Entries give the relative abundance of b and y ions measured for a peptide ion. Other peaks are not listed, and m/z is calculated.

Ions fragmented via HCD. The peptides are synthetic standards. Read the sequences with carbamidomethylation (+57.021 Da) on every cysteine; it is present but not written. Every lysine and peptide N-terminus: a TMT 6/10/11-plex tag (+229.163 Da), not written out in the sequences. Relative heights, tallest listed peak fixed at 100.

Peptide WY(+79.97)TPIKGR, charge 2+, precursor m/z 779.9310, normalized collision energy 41
    175.12 Th / 55 y1
    232.14 Th / 53 y2
    400.27 Th / 10 y5^2
    416.25 Th / 100 b1
    450.80 Th / 4 y6^2
    589.40 Th / 49 y3
    659.28 Th / 43 b2
    664.36 Th / 8 b6^2
    692.88 Th / 7 b7^2
    702.48 Th / 3 y4
    760.33 Th / 28 b3
    799.54 Th / 53 y5
    857.38 Th / 2 b4
    900.58 Th / 13 y6
    970.46 Th / 13 b5
    1143.61 Th / 6 y7

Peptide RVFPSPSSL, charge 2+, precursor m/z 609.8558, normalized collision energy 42
    132.10 Th / 63 y1
    219.13 Th / 84 y2
    306.17 Th / 21 y3
    365.23 Th / 69 b4^2
    386.27 Th / 76 b1
    403.22 Th / 68 y4
    408.75 Th / 100 b5^2
    457.28 Th / 42 b6^2
    485.34 Th / 22 b2
    490.25 Th / 12 y5
    500.79 Th / 88 b7^2
    544.31 Th / 41 b8^2
    587.30 Th / 13 y6
    632.41 Th / 67 b3
    729.46 Th / 20 b4
    734.37 Th / 8 y7
    816.49 Th / 83 b5
    1000.58 Th / 12 b7

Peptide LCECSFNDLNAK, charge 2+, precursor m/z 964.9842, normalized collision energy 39
    343.25 Th / 83 b1
    376.28 Th / 100 y1
    447.31 Th / 78 y2
    503.28 Th / 46 b2
    561.36 Th / 53 y3
    632.33 Th / 44 b3
    674.44 Th / 74 y4
    789.47 Th / 17 y5
    792.36 Th / 29 b4
    879.39 Th / 27 b5
    903.51 Th / 15 y6
    1026.46 Th / 13 b6
    1050.58 Th / 7 y7
    1137.61 Th / 8 y8
    1140.50 Th / 13 b7
    1255.53 Th / 52 b8
    1297.64 Th / 7 y9
    1368.61 Th / 9 b9
    1426.68 Th / 4 y10
    1482.66 Th / 11 b10
    1553.69 Th / 4 b11
    1586.71 Th / 5 y11

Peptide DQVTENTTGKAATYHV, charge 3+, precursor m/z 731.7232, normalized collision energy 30
    255.15 Th / 100 y2
    345.20 Th / 22 b1
    418.21 Th / 17 y3
    473.26 Th / 17 b2
    519.26 Th / 8 y4
    538.31 Th / 6 y8^2
    572.32 Th / 25 b3
    588.83 Th / 6 y9^2
    590.29 Th / 6 y5
    661.33 Th / 3 y6
    673.37 Th / 19 b4
    696.38 Th / 11 y11^2
    766.92 Th / 31 b10^2
    802.44 Th / 50 b11^2
    811.42 Th / 3 y13^2
    837.96 Th / 42 b12^2
    888.48 Th / 83 b13^2
    916.46 Th / 14 b6
    970.01 Th / 67 b14^2
    1017.51 Th / 6 b7
    1075.61 Th / 6 y8
    1118.55 Th / 3 b8

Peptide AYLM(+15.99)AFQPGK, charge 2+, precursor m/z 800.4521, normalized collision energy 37
    301.21 Th / 33 b1
    376.28 Th / 20 y1
    433.30 Th / 7 y2
    464.27 Th / 41 b2
    530.35 Th / 100 y3
    577.35 Th / 29 b3
    658.41 Th / 11 y4
    724.39 Th / 7 b4
    795.43 Th / 6 b5
    805.48 Th / 11 y5
    876.51 Th / 10 y6
    942.50 Th / 5 b6
    1023.55 Th / 1 y7
    1070.55 Th / 4 b7

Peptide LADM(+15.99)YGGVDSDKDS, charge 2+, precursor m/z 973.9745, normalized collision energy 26
    343.25 Th / 22 b1
    414.29 Th / 11 b2
    529.32 Th / 78 b3
    578.33 Th / 56 y3
    676.35 Th / 6 b4
    780.39 Th / 50 y5
    839.42 Th / 11 b5
    863.94 Th / 11 b12^2
    895.42 Th / 17 y6
    921.45 Th / 100 b13^2
    1052.53 Th / 6 b8
    1108.53 Th / 11 y9
    1167.56 Th / 17 b9
    1369.61 Th / 17 b11
    1418.63 Th / 17 y11

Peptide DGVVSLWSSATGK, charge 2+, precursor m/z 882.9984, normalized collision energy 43
    345.20 Th / 49 b1
    376.28 Th / 25 y1
    402.22 Th / 79 b2
    433.30 Th / 40 y2
    501.29 Th / 100 b3
    534.34 Th / 27 y3
    600.36 Th / 47 b4
    605.38 Th / 15 y4
    687.39 Th / 53 b5
    692.41 Th / 14 y5
    779.45 Th / 23 y6
    800.47 Th / 19 b6
    965.53 Th / 13 y7
    986.55 Th / 6 b7
    1073.58 Th / 3 b8
    1078.61 Th / 4 y8
    1160.61 Th / 2 b9
    1165.64 Th / 6 y9
    1231.65 Th / 1 b10
    1264.71 Th / 3 y10
    1420.80 Th / 1 y12